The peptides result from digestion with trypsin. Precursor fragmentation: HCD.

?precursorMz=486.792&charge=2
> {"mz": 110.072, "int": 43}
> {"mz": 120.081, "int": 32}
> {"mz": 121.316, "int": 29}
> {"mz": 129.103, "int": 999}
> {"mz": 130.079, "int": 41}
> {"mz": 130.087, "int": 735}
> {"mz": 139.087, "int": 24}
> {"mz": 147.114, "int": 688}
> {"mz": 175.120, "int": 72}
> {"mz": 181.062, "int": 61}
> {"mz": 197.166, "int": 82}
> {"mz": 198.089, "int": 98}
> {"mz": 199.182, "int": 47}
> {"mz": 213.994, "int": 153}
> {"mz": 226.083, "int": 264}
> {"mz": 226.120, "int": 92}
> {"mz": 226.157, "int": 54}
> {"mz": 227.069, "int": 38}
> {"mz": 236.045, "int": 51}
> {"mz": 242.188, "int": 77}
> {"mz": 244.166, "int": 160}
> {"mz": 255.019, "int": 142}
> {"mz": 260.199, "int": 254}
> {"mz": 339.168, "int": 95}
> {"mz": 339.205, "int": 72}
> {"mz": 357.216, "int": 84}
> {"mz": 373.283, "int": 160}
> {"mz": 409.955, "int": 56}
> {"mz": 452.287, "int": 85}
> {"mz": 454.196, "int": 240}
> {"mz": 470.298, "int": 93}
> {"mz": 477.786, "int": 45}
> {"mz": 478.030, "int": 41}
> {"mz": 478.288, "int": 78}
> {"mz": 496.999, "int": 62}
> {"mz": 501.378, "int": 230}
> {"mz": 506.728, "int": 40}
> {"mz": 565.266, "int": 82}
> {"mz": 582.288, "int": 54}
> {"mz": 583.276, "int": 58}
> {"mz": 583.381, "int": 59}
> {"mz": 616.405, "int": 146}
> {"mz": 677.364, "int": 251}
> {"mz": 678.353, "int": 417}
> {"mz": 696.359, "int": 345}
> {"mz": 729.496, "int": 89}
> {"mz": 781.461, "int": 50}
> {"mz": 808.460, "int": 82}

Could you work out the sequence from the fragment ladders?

The precursor has m/z 486.792 and charge 2+, which gives a neutral mass of 971.569 Da.

Reading from the C-terminal end, the y series starts at water plus a proton (19.018):
y1 147.114: +128.096 = K
y2 260.199: +113.085 = L/I
y3 373.283: +113.084 = L/I
y4 501.378: +128.095 = K
y5 616.405: +115.027 = D
y6 729.496: +113.091 = L/I
Last y -> MH+ (whole peptide): 243.08 = maybe D + Q, or E + N; order not shown

Partial sequence: [gap 243.08]LDKLLK. Any L could be I.

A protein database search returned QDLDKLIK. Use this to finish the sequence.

QD accounts for the 243.08 gap (calc. 243.086).
Calculated mass 971.565 Da; observed 971.569 Da.

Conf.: 99%
Peak annotations:
m/z 129.103: y1-H2O
m/z 130.087: y1-NH3
m/z 147.114: y1
m/z 696.359: b6-NH3
m/z 226.083: b2-H2O
m/z 260.199: y2
m/z 454.196: b4-H2O
m/z 501.378: y4
m/z 373.283: y3
m/z 616.405: y5
m/z 339.168: b3-H2O
m/z 470.298: internal LDKL
m/z 729.496: y6
m/z 357.216: internal LDK
m/z 808.460: b7-H2O
m/z 242.188: y2-H2O
m/z 583.276: b5-NH3
m/z 582.288: b5-H2O
m/z 477.786: prec-H2O^2
m/z 227.069: b2-NH3